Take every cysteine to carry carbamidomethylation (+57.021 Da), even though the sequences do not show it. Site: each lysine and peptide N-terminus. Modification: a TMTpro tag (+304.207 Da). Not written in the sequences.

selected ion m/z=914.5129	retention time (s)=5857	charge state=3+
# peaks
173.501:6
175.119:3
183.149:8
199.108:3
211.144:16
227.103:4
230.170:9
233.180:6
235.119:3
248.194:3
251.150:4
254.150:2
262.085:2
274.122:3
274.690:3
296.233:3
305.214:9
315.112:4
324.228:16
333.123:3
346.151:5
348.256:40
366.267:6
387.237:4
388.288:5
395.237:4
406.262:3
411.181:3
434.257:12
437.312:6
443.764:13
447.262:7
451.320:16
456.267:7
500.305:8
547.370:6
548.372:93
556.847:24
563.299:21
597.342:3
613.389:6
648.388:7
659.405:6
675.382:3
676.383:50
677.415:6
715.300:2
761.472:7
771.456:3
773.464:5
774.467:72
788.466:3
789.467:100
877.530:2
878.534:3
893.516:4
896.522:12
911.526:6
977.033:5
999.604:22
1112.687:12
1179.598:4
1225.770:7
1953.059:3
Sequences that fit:
* EELIPLILCTACLHPEPK (99%)
PTMs: only the fixed ones; Calculated monoisotopic mass: 2740.5153 Da; Precursor error: +0.6 ppm; Matched intensity: 75%; Bond coverage: 12 of 17; Protein: RAB11-binding protein RELCH (Relch, A0A8I6ARP7); Residues: 542-559; Taxon: Rattus norvegicus; Observed mass: 2740.517 Da; Residues whose order the peaks leave open: P5-L6, C9-L13
Assigned peaks: 789.467 = b_4 | 548.372 = y_2 | 774.467 = y_4 | 676.383 = b_3 | 999.604 = b_6 | 563.299 = b_2 | 324.228 = int. LIP | 211.144 = int. IP | 451.320 = y_1 | 1112.687 = b_7 | 434.257 = b_1 | 305.214 = cleaved tag | 183.149 = int. IP-CO | 447.262 = y_5-H2O²⁺ | 456.267 = y_5²⁺ | 1225.770 = b_8 | 648.388 = a_3 | 761.472 = a_4 | 437.312 = int. LIPL | 911.526 = y_5 | 677.415 = y_3 | 659.405 = y_3-H2O | 977.033 = y_14²⁺ | 227.103 = int. PE | 893.516 = y_5-H2O | 251.150 = int. LH | 315.112 = int. CTA-H2O | 333.123 = int. CTA | 771.456 = b_4-H2O | 199.108 = int. PE-CO | 597.342 = int. PLILC | 274.690 = y_2²⁺ | 406.262 = a_1 | 411.181 = int. CLH | 1953.059 = y_14 | 235.119 = int. HP | 274.122 = int. LC | 262.085 = int. CT

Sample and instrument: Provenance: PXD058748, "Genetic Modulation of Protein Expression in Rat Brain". In terms of species, the sample is from Rattus norvegicus. The sample: material: whole brain. The sample was digested using trypsin. Instrument = Orbitrap Fusion; fragmentation = HCD.